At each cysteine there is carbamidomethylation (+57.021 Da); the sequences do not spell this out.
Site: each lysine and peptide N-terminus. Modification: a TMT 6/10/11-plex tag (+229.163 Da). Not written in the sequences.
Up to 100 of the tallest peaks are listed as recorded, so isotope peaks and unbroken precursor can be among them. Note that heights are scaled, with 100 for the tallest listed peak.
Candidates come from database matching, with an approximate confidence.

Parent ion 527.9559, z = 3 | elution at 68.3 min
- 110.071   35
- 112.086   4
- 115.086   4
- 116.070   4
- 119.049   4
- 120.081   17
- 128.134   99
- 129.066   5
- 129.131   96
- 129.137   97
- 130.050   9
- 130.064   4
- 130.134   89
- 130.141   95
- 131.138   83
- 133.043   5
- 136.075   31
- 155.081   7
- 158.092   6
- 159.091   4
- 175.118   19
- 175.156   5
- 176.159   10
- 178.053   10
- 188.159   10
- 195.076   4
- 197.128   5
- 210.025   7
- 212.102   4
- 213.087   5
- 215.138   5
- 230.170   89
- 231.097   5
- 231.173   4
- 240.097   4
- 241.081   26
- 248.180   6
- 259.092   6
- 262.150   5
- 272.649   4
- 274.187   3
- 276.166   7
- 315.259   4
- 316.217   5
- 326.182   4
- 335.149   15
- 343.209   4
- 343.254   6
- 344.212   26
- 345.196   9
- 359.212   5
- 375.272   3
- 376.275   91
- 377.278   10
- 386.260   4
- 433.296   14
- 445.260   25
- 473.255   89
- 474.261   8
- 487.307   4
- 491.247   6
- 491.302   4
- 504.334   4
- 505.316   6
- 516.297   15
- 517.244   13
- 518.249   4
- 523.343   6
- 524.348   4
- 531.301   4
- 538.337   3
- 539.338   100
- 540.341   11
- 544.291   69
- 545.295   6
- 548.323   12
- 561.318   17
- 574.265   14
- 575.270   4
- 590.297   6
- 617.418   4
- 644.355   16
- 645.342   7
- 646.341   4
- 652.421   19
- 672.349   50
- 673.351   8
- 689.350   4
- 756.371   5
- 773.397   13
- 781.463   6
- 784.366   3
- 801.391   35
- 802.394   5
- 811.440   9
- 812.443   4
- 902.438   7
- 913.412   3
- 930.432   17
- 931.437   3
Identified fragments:
reporter	128.134
reporter	129.131
reporter	129.137
reporter	130.134
reporter	130.141
reporter	131.138
imm. Y	136.075
intact tag	230.170
internal-EE-28	231.097
intact tag iso1	231.173
internal-EE-18	241.081
internal-EE	259.092
a1	316.217
b1	344.212
y1	376.275
y1 iso1	377.278
a2	445.260
b2	473.255
b2 iso1	474.261
a3	516.297
y2	539.338
y2 iso1	540.341
b3	544.291
b3 iso1	545.295
a4	644.355
y3	652.421
b4	672.349
b4 iso1	673.351
a5	773.397
y4	781.463
b5-17	784.366
b5	801.391
b5 iso1	802.394
a6	902.438
b6-17	913.412
b6	930.432
b6 iso1	931.437
Sequences that fit:
1. NEAQEEIYK	99%
Modified residues: only the fixed ones
Theoretical neutral mass: 1580.8452 Da
Precursor mass error: +0.4 ppm
Share of listed intensity explained: 76%
Cleavages seen: 8 of 8
From protein: Nucleolar GTP-binding protein 2 (GNL2, Q13823)
Residues: 191-199
Organism: Homo sapiens
Precursor neutral mass: 1580.846 Da
Order not shown by the fragments: none

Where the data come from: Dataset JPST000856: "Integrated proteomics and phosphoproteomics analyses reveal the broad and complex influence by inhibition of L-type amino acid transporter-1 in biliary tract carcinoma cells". The sample derives from Homo sapiens. Recorded for this sample: strain: KKU-213; material: biliary tract cancer cells; extract: whole proteome. The peptides result from digestion with trypsin. Measured on Q Exactive.